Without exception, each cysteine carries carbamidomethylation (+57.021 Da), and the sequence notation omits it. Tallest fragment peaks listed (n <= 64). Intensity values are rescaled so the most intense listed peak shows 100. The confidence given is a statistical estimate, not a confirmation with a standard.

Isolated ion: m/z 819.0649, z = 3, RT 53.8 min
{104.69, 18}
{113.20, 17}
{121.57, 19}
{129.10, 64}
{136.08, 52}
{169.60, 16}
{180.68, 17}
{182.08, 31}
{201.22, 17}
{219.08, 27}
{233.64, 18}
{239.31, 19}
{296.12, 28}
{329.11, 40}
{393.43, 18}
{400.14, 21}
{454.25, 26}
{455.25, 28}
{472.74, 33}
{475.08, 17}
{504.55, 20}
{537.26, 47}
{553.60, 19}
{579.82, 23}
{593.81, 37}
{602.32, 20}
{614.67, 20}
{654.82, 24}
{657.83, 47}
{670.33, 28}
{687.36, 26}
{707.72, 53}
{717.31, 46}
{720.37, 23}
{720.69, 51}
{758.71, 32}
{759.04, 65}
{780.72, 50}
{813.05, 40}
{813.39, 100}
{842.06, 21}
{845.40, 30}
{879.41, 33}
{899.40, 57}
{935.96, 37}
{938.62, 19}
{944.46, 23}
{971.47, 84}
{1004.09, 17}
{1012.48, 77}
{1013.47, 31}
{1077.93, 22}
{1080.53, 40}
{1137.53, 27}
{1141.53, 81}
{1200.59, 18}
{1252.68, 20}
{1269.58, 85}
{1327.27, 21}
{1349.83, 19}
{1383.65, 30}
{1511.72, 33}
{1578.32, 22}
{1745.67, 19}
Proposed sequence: NTRTN[Deamidated]EKVELQELNDRFANY
Certainty: 65%
Other possibilities: N[Deamidated]TRTNEKVELQELNDRFANY, 30%
Marked peaks, assuming the first: 182.08 -> y1 | 296.12 -> y2 | 670.33 -> y5 | 899.40 -> y7 | 1012.48 -> y8 | 1141.53 -> y9 | 1269.58 -> y10 | 1511.72 -> y12 | 717.31 -> b6 | 845.40 -> b7 | 944.46 -> b8 | 472.74 -> b8++ | 537.26 -> b9++ | 593.81 -> b10++ | 657.83 -> b11++ | 971.47 -> b16++ | 1080.53 -> b18++ | 813.05 -> precursor-H2O+++ | 813.39 -> precursor-NH3+++ | 136.08 -> imm Y

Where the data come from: The material is from Homo sapiens. MS/MS fragmentation: HCD.